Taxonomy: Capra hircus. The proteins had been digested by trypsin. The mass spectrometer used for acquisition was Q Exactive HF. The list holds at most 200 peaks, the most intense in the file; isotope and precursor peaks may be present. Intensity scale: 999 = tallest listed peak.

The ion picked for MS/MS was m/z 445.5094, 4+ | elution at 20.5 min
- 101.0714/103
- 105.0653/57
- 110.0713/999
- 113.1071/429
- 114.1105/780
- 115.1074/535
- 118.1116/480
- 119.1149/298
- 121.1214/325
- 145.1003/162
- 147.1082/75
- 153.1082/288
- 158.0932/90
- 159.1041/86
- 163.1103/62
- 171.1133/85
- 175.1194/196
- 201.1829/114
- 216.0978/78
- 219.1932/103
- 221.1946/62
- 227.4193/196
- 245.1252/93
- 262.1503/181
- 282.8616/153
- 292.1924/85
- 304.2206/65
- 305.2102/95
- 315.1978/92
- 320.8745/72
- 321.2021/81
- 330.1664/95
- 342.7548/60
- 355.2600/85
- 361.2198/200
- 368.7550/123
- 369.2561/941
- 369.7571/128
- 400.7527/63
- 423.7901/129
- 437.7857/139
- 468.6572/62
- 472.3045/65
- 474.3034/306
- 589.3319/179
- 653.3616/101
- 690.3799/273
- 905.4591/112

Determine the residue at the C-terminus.
Arginine, R.

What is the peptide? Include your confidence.
[iTRAQ8plex]-K[iTRAQ8plex]HSQTDLVSR
Assignment confidence: very strong, 99%
Next best: -

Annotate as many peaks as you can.
101.0714 imm(Q)
110.0713 imm(H)
113.1071 tag reporter
114.1105 tag reporter
115.1074 tag reporter
118.1116 tag reporter
119.1149 tag reporter
121.1214 tag reporter
158.0932 y1-NH3+
175.1194 y1+
216.0978 internal-SQ
245.1252 y2-NH3+
262.1503 y2+
292.1924 b2+++
305.2102 intact tag
321.2021 b3+++
330.1664 internal-TDL
361.2198 y3+
369.2561 b1++
369.7571 b1++ isotope
437.7857 b2++
472.3045 b3-H2O++
474.3034 y4+
589.3319 y5+
653.3616 b6++
690.3799 y6+
905.4591 y8+

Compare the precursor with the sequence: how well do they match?
m/z (calc) = 445.5138; error = -9.8 ppm.

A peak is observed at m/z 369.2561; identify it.
The signal at m/z 369.2561 corresponds to b1++, namely the first residue (K), charge 2+.